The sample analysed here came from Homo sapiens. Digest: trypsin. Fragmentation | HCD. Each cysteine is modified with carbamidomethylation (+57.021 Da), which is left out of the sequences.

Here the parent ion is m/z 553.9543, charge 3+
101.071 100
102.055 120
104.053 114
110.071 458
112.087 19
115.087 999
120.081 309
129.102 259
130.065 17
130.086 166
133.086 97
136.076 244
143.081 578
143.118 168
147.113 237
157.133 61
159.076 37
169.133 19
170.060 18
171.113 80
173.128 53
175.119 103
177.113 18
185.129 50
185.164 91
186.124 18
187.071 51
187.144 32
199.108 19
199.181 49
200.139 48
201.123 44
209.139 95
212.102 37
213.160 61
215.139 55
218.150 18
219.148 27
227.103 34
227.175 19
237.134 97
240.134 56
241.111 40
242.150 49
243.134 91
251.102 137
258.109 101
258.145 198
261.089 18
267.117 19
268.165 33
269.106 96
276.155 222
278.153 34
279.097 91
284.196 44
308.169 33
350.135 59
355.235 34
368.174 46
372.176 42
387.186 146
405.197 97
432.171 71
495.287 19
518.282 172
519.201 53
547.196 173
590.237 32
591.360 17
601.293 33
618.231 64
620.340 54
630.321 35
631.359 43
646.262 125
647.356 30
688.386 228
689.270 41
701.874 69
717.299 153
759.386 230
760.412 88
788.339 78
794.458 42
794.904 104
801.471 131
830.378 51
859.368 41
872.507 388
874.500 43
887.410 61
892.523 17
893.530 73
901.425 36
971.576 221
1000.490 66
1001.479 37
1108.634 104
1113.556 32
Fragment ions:
- y1, 147.113
- y2, 276.155
- y3, 405.197
- y4, 518.282
- y5, 631.359
- y6, 688.386
- y7, 801.471
- y8, 872.507
- y9, 971.576
- y10, 1108.634
- y11++, 620.340
- y12++, 701.874
- y13++, 759.386
- y14++, 794.904
- b2, 143.081
- b3, 258.109
- b6, 689.270
- b7, 788.339
- b8, 859.368
- y1-H2O, 129.102
- y1-NH3, 130.086
- y2-H2O, 258.145
- y3-H2O, 387.186
- a2, 115.087
- internal VA-CO, 143.118
- internal AL-CO, 157.133
- internal AD-CO, 159.076
- internal VA, 171.113
- internal AL, 185.129
- internal AD, 187.071
- internal LL-CO, 199.181
- internal HV-CO, 209.139
- internal LE-CO, 215.139
- internal LL, 227.175
- internal HV, 237.134
- internal MH-CO, 241.111
- internal ALG, 242.150
- internal LE, 243.134
- internal DY-CO, 251.102
- internal MH, 269.106
- internal DY, 279.097
- internal VAL, 284.196
- internal HVA, 308.169
- internal ADY, 350.135
- internal ALGL, 355.235
- internal MHV, 368.174
- internal LEE, 372.176
- internal YMH, 432.171
- internal DYMH, 547.196
- imm. E, 102.055
- imm. M, 104.053
- imm. H, 110.071
- imm. Y, 136.076
Peptide call: AADYMHVALGLLEEK, high
Mods: none; Formula: C74H118N18O23S; Intensity explained: 76%; From protein: Eosinophil peroxidase (EPX, P11678); Position in protein: 89-103; Taxon: Homo sapiens; Observed mass: 1658.841 Da; Order taken from the database: none